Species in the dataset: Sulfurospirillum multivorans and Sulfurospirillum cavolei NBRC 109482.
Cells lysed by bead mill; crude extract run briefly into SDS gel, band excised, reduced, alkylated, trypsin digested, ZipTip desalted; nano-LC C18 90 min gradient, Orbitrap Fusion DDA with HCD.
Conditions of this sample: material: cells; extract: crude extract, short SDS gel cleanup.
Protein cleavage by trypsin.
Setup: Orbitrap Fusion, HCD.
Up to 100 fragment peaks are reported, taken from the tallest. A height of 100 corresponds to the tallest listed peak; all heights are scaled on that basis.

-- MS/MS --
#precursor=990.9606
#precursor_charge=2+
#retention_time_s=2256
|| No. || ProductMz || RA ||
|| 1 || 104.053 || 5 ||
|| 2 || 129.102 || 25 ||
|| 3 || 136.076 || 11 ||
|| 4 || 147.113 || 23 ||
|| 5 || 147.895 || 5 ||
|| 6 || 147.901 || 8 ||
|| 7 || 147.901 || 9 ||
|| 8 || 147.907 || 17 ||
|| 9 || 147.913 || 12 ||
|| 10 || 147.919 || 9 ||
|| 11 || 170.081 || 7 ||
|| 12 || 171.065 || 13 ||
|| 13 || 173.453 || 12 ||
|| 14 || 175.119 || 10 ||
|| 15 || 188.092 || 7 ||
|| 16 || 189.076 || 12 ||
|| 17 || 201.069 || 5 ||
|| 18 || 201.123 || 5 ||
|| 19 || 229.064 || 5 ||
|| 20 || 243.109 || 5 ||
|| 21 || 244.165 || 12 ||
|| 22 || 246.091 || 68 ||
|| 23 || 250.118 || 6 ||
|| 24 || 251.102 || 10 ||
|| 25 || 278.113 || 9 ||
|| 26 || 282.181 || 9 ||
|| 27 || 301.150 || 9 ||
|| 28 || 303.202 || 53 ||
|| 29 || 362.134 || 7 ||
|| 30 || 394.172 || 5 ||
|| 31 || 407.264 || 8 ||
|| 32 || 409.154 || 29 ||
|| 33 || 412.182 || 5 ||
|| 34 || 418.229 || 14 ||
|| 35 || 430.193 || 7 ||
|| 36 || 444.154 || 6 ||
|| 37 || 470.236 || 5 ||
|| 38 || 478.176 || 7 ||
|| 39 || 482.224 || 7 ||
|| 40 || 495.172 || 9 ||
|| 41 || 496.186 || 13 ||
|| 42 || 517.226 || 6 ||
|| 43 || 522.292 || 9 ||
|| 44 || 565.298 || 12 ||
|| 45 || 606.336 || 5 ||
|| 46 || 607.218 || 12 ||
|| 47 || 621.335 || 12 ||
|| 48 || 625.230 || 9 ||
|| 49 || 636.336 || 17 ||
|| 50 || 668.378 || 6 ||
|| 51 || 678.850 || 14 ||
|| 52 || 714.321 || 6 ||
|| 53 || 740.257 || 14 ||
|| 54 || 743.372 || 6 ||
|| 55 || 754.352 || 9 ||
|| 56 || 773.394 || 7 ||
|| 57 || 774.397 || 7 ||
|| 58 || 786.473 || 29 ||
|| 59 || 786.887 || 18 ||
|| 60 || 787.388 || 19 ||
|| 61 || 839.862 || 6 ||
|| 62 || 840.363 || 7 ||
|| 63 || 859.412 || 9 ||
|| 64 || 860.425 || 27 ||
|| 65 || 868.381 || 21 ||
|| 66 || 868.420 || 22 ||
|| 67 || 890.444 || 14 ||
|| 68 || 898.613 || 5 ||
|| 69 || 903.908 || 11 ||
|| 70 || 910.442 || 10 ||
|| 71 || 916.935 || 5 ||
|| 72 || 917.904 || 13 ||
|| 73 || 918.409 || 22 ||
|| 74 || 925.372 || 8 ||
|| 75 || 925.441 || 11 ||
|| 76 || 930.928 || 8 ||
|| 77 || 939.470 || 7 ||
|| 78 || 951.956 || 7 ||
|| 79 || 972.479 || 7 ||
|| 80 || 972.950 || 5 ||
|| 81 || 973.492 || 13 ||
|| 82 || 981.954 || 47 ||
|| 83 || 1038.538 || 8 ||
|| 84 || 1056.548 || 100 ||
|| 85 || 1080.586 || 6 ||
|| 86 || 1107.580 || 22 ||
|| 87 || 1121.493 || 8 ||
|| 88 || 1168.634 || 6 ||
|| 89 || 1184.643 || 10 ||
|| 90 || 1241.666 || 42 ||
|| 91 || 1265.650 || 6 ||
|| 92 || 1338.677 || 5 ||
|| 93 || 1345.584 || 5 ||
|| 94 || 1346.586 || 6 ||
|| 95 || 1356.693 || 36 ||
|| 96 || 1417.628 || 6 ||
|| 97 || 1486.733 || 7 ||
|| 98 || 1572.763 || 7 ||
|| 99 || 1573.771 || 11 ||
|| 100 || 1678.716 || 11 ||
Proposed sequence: MNYSEN[+0.9840]GKPVSHAFDGVK
Match probability: 0.99
PTMs: deamidation on N6
Chemical formula: C86H129N23O29S
Monoisotopic mass: 1979.9047 Da
Intensity explained: 68%
Bond coverage: 16 of 17
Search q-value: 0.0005
Protein's organism: Sulfurospirillum multivorans
Neutral mass: 1979.907 Da
Fragment assignments:
- y1, 147.113
- y3, 303.202
- y4, 418.229
- y5, 565.298
- y6, 636.336
- y7, 773.394
- y8, 860.425
- y10, 1056.548
- y11, 1184.643
- y12, 1241.666
- y12 2+, 621.335
- y13, 1356.693
- y13 2+, 678.850
- y14 2+, 743.372
- y15, 1572.763
- y15 2+, 786.887
- y16 2+, 868.420
- y17 2+, 925.441
- b2, 246.091
- b3, 409.154
- b4, 496.186
- b5, 625.230
- b6, 740.257
- b8, 925.372
- b10, 1121.493
- b12, 1345.584
- b15, 1678.716
- b15 2+, 839.862
- b16 2+, 868.381
- b17 2+, 917.904
- y1-H2O, 129.102
- y10-H2O, 1038.538
- y13-H2O, 1338.677
- y16-H2O 2+, 859.412
- y17-NH3 2+, 916.935
- b2-NH3, 229.064
- b4-H2O, 478.176
- b5-H2O, 607.218
- precursor-H2O 2+, 981.954
- internal-NY-CO, 250.118
- internal-YS, 251.102
- internal-NY, 278.113
- internal-N[+0.9840]GK, 301.150
- internal-EN[+0.9840]GK, 430.193
- internal-YSEN[+0.9840], 495.172
- imm. M, 104.053
- imm. Y, 136.076
- y15 2+ M+1, 787.388
- b15 2+ M+1, 840.363
- b17 2+ M+1, 918.409
- b12 M+1, 1346.586
- y15 M+1, 1573.771